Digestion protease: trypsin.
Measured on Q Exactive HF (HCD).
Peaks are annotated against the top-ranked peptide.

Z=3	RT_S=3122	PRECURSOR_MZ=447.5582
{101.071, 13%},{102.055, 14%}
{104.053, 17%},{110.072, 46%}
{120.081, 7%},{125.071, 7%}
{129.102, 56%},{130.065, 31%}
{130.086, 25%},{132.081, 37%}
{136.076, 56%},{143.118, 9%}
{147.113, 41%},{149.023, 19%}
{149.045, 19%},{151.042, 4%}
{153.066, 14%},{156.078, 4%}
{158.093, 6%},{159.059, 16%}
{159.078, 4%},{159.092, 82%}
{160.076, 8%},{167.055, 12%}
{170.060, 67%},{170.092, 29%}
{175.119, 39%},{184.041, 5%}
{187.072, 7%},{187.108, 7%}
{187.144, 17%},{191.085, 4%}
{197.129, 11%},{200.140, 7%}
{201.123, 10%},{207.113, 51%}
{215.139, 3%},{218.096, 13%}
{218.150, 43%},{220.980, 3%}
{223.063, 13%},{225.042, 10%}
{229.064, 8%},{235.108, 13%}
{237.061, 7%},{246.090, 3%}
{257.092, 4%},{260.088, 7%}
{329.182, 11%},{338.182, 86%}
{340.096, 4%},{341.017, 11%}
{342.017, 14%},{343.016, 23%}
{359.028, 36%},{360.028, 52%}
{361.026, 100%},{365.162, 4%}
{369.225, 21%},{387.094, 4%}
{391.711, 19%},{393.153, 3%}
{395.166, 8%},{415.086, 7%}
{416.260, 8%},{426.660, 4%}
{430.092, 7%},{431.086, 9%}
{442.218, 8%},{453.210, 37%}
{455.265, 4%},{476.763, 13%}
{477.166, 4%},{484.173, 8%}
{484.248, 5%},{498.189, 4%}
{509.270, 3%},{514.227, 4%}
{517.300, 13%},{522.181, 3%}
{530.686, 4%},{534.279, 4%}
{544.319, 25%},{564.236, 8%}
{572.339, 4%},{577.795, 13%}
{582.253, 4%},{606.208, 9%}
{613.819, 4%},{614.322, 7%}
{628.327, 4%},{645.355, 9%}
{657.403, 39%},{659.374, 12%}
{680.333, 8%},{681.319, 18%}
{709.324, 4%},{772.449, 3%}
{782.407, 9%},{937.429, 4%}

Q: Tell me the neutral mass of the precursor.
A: First m/z − 1.00728, then × 3: 1339.653 Da.

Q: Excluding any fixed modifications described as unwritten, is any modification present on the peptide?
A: Modifications to report: none.

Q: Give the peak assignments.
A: 159.09 = imm W, 129.10 = y(1)-H2O, 110.07 = imm H, 218.15 = y(2), 147.11 = y(1), 130.09 = y(1)-NH3, 391.71 = y(7)²⁺, 102.06 = imm E, 577.80 = y(11)²⁺, 476.76 = y(9)²⁺, 101.07 = imm Q, 517.30 = y(5), 329.18 = y(3)-H2O, 201.12 = y(2)-NH3, 645.36 = y(6), 782.41 = y(7), 260.09 = internal SDG, 200.14 = y(2)-H2O, 534.28 = y(10)²⁺, 628.33 = y(6)-NH3

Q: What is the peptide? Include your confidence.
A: WSDGLHQAVEAK
Confidence: 99%

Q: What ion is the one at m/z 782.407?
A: Identity of m/z 782.407: y(7) - the last 7 residues (HQAVEAK), charge 1+.

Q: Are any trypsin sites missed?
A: Count: 0.

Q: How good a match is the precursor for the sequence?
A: The error is +0.5 ppm relative to the theoretical m/z of 447.5580.